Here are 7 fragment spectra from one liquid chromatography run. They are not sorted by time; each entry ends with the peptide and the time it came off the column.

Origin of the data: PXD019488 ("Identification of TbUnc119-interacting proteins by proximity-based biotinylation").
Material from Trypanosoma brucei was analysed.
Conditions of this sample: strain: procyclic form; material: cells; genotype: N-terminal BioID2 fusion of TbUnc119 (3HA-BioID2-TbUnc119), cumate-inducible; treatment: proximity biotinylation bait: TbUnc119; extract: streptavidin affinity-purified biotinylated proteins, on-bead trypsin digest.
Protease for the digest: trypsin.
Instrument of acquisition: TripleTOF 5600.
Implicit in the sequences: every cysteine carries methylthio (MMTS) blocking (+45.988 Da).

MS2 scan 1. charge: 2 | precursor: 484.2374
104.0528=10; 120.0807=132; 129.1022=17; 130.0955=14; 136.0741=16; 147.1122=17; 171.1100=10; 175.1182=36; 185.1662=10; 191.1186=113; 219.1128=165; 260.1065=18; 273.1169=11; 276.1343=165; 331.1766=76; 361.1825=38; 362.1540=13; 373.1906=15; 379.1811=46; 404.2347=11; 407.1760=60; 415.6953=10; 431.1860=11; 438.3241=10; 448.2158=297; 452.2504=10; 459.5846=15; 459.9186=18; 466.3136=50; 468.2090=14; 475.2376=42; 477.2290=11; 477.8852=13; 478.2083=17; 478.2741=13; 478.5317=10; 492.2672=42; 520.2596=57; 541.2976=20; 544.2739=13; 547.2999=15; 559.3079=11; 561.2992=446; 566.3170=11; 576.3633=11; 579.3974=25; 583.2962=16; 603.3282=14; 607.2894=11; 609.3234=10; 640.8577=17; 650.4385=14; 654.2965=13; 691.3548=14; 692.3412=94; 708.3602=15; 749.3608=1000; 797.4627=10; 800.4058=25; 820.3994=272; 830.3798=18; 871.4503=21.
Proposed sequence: FAGMISADR
Confidence: confident, 99%
Runners-up: n/a
Annotated peaks: 104.0528: Imm-M, 120.0807: Imm-F, 175.1182: y1, 191.1186: a2, 219.1128: b2, 260.1065: int. AGM, 273.1169: y2-NH3, 276.1343: b3, 361.1825: y3, 373.1906: int. AGMI, 379.1811: a4, 407.1760: b4, 431.1860: y4-NH3, 448.2158: y4, 492.2672: a5, 520.2596: b5, 544.2739: y5-NH3, 561.2992: y5, 607.2894: b6, 692.3412: y6, 749.3608: y7, 820.3994: y8
Retention time: 12.6 min

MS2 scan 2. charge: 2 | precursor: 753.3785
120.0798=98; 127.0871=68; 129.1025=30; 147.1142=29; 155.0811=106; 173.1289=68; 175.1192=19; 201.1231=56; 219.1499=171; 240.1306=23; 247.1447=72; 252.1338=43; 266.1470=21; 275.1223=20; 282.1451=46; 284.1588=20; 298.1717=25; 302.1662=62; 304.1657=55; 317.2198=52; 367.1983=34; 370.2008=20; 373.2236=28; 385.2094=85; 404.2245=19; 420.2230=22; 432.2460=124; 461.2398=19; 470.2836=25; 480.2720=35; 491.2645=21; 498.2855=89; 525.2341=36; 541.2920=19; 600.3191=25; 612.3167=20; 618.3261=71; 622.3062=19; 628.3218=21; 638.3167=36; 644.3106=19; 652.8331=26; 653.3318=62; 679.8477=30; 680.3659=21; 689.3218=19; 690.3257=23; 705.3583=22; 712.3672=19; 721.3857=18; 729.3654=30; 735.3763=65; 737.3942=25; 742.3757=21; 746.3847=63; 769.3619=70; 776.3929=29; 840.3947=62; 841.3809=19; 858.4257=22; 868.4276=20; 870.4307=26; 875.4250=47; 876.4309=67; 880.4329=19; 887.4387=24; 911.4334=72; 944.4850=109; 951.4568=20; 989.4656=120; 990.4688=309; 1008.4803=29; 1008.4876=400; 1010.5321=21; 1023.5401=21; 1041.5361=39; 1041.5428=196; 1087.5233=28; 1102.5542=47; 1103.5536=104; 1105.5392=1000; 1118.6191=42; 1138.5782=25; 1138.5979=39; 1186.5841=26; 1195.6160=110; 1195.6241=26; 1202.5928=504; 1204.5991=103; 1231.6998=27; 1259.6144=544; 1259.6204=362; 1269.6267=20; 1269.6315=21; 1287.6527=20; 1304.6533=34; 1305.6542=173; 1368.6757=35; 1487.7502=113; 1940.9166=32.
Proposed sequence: FVGPPPAAMLSM(+15.99)GSK
Confidence: confident, 99%
Runners-up: n/a
Annotated peaks: 120.0798: Imm-F, 127.0871: int. GP-CO, 129.1025: y1-H2O, 147.1142: y1, 155.0811: int. GP, 173.1289: int. LS-CO, 201.1231: int. LS, 219.1499: a2, 247.1447: b2, 252.1338: int. GPP, 304.1657: b3, 525.2341: y5, 638.3167: y6, 679.8477: y14²⁺, 705.3583: y7-CH4SO, 737.3942: b8, 769.3619: y7, 776.3929: y8-CH4SO, 840.3947: y8, 911.4334: y9, 944.4850: y10-CH4SO, 990.4688: y10-H2O, 1008.4876: y10, 1041.5428: y11-CH4SO, 1087.5233: y11-H2O, 1105.5392: y11, 1138.5979: y12-CH4SO, 1195.6160: y13-CH4SO, 1202.5928: y12, 1259.6144: y13
Retention time: 14.8 min

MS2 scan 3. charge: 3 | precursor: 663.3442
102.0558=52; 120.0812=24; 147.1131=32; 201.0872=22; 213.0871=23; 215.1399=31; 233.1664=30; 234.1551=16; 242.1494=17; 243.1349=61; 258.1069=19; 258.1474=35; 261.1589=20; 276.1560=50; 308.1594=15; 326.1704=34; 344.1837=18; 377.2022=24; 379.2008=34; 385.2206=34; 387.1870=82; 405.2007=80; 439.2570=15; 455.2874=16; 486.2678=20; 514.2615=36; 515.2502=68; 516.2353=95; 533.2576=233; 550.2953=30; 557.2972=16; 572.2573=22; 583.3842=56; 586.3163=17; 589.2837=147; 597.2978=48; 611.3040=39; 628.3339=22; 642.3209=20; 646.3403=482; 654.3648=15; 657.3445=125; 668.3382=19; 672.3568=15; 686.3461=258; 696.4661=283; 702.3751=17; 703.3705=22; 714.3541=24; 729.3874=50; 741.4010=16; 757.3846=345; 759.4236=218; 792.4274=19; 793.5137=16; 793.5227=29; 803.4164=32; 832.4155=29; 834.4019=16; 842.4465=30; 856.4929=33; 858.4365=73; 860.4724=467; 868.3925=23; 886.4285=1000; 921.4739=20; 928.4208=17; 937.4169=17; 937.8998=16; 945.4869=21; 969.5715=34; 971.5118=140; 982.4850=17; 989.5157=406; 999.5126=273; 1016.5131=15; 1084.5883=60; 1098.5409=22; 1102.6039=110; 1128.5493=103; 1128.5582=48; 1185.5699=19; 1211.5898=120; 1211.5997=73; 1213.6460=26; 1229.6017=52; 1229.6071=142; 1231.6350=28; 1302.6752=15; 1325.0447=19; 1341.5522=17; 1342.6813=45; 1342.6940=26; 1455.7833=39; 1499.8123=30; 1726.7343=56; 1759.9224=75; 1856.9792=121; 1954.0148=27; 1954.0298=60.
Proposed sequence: RLDETAAELETLLQEEK
Confidence: confident, 99%
Runners-up: n/a
Annotated peaks: 102.0558: Imm-E, 147.1131: y1, 201.0872: int. AE, 215.1399: int. TL, 242.1494: int. LQ, 243.1349: int. EL, 258.1069: int. QE, 258.1474: y2-H2O, 276.1560: y2, 308.1594: b5²⁺, 326.1704: int. LET-H2O, 344.1837: int. LET, 379.2008: b7²⁺, 385.2206: b3, 387.1870: y3-H2O, 405.2007: y3, 486.2678: a4, 514.2615: b4, 515.2502: y4-H2O, 516.2353: y4-NH3, 533.2576: y4, 597.2978: b5-H2O, 628.3339: y5-H2O, 646.3403: y5, 657.3445: prec-H2O³⁺, 668.3382: b6-H2O, 686.3461: b6, 729.3874: a7, 757.3846: b7, 759.4236: y6, 792.4274: b14²⁺, 858.4365: a8, 860.4724: y7, 886.4285: b8, 921.4739: b16²⁺, 971.5118: y8-H2O, 982.4850: b9-NH3, 989.5157: y8, 999.5126: b9, 1084.5883: y9-H2O, 1102.6039: y9, 1128.5493: b10, 1211.5898: b11-H2O, 1213.6460: y10-H2O, 1229.6017: b11, 1231.6350: y10, 1302.6752: y11, 1342.6813: b12, 1455.7833: b13
Retention time: 17.0 min

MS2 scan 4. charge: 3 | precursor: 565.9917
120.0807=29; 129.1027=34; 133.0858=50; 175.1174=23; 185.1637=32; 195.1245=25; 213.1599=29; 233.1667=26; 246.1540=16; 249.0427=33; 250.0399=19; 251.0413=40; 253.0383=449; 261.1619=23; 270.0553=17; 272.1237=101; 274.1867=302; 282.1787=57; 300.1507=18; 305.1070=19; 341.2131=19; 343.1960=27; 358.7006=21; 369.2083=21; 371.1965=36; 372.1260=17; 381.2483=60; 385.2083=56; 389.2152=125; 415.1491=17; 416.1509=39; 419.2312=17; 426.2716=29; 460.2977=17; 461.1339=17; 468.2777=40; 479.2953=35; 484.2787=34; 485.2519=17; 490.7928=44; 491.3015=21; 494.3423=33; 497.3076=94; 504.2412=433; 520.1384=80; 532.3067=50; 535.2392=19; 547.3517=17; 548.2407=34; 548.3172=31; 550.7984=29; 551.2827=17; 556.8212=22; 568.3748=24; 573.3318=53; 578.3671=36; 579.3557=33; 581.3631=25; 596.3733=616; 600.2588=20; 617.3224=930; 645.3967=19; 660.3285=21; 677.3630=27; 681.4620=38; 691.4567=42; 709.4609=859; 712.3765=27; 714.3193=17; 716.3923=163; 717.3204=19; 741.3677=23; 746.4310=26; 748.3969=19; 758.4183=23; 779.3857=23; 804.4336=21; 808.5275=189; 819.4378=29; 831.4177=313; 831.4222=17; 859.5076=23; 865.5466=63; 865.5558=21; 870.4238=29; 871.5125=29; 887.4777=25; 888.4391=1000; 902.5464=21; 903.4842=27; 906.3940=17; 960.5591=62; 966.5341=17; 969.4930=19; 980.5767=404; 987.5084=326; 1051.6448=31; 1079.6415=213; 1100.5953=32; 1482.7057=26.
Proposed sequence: KSPIAVIVGDVLDDVR
Confidence: confident, 99%
Runners-up: n/a
Annotated peaks: 175.1174: y1, 185.1637: int. VI-CO, 213.1599: int. VI, 272.1237: int. VGD, 274.1867: y2, 282.1787: int. PIA, 358.7006: y6²⁺, 381.2483: int. PIAV, 385.2083: int. IVGD, 389.2152: y3, 426.2716: b4, 479.2953: b5-H2O, 485.2519: y9-H2O²⁺, 490.7928: b10²⁺, 497.3076: b5, 504.2412: y4, 550.7984: y10²⁺, 578.3671: b6-H2O, 579.3557: b6-NH3, 596.3733: b6, 617.3224: y5, 681.4620: a7, 691.4567: b7-H2O, 709.4609: b7, 716.3923: y6, 808.5275: b8, 831.4222: y7, 865.5466: b9, 870.4238: y8-H2O, 888.4391: y8, 969.4930: y9-H2O, 980.5767: b10, 987.5084: y9, 1051.6448: a11, 1079.6415: b11, 1100.5953: y10
Retention time: 18.8 min

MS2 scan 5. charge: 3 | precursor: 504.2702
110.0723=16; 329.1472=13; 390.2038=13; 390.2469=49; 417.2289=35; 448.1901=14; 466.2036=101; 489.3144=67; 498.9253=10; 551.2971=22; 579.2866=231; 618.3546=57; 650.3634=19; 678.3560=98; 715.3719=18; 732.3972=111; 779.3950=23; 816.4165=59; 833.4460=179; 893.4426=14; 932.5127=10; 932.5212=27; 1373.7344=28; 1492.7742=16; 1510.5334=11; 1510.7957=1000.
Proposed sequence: HGGVDIVTNEVSKR
Confidence: confident, 99%
Runners-up: n/a
Annotated peaks: 110.0723: Imm-H, 329.1472: int. GGVD, 390.2038: b8²⁺, 390.2469: y3, 417.2289: y7²⁺, 448.1901: b5-H2O, 466.2036: b5, 489.3144: y4, 579.2866: b6, 618.3546: y5, 650.3634: a7, 678.3560: b7, 715.3719: y6-NH3, 732.3972: y6, 779.3950: b8, 816.4165: y7-NH3, 833.4460: y7, 893.4426: b9, 932.5127: y8, 1373.7344: y13, 1510.7957: prec
Retention time: 11.1 min

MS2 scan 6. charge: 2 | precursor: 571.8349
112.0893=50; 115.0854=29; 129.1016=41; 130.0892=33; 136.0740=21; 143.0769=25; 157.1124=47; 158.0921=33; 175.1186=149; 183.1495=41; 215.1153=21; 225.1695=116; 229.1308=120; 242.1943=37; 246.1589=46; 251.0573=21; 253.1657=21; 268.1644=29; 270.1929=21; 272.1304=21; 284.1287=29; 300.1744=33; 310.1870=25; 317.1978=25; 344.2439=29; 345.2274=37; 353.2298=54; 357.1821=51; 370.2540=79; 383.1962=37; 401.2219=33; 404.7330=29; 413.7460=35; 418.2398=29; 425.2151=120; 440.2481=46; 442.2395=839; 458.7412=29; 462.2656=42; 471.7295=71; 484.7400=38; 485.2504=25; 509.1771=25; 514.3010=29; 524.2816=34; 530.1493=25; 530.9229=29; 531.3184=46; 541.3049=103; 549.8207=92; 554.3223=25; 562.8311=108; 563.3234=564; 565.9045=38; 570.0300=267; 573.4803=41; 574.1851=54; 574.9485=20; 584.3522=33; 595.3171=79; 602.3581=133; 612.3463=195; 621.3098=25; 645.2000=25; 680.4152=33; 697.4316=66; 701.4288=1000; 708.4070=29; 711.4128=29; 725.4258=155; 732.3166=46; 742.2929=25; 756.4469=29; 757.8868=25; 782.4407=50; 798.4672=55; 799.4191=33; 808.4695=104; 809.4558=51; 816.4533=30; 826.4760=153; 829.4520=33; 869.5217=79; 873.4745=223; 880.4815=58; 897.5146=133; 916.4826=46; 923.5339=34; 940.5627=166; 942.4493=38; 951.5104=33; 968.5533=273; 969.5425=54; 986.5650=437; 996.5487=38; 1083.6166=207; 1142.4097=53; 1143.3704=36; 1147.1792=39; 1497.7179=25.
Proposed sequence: RIGDVALTAAR
Confidence: confident, 99%
Runners-up: n/a
Annotated peaks: 158.0921: y1-NH3, 175.1186: y1, 229.1308: y2-NH3, 242.1943: a2, 246.1589: y2, 253.1657: b2-NH3, 270.1929: b2, 310.1870: b3-NH3, 317.1978: y3, 401.2219: y4-NH3, 404.7330: b8-H2O²⁺, 413.7460: b8²⁺, 418.2398: y4, 425.2151: b4-NH3, 440.2481: b9-H2O²⁺, 442.2395: b4, 514.3010: y5-NH3, 524.2816: b5-NH3, 531.3184: y5, 541.3049: b5, 562.8311: prec-H2O²⁺, 563.3234: prec-NH3²⁺, 584.3522: y6-H2O, 595.3171: b6-NH3, 602.3581: y6, 612.3463: b6, 697.4316: a7, 701.4288: y7, 708.4070: b7-NH3, 725.4258: b7, 799.4191: y8-NH3, 808.4695: b8-H2O, 809.4558: b8-NH3, 816.4533: y8, 826.4760: b8, 869.5217: a9, 873.4745: y9, 880.4815: b9-NH3, 897.5146: b9, 951.5104: b10-NH3, 968.5533: b10, 969.5425: y10-NH3, 986.5650: y10
Retention time: 11.9 min

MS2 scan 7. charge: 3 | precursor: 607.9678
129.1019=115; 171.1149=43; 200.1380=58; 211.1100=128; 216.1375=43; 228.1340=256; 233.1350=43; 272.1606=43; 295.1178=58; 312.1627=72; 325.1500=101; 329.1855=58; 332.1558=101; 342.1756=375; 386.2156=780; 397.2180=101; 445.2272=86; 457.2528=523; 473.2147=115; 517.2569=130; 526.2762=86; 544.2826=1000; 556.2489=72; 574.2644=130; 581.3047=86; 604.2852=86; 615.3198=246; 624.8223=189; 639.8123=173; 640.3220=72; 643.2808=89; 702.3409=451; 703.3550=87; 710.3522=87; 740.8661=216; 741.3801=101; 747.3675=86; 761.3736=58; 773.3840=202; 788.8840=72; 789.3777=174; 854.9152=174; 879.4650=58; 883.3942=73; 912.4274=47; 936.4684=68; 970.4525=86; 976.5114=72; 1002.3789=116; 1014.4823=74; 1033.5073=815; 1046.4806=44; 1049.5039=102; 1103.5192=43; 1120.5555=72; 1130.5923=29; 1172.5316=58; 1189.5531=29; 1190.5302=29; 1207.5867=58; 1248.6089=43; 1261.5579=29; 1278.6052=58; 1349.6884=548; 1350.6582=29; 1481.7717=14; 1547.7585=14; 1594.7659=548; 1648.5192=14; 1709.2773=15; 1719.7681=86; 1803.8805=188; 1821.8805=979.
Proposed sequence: LNNMTSKPYASASAGPGR
Confidence: confident, 99%
Runners-up: n/a
Annotated peaks: 200.1380: a2, 211.1100: b2-NH3, 228.1340: b2, 312.1627: y3-NH3, 325.1500: b3-NH3, 342.1756: b3, 386.2156: y4, 457.2528: y5, 473.2147: b4, 517.2569: y11²⁺, 526.2762: y6-H2O, 544.2826: y6, 556.2489: b5-H2O, 574.2644: b5, 581.3047: y12²⁺, 604.2852: b11²⁺, 615.3198: y7, 624.8223: y13²⁺, 639.8123: b12²⁺, 643.2808: b6-H2O, 702.3409: y8, 740.8661: y15²⁺, 747.3675: b15²⁺, 773.3840: y9, 788.8840: y16-H2O²⁺, 789.3777: b7, 854.9152: y17²⁺, 936.4684: y10, 1033.5073: y11, 1049.5039: b9, 1103.5192: b10-NH3, 1120.5555: b10, 1189.5531: b11-H2O, 1190.5302: b11-NH3, 1207.5867: b11, 1248.6089: y13, 1278.6052: b12, 1349.6884: y14, 1594.7659: y16, 1821.8805: prec
Retention time: 10.7 min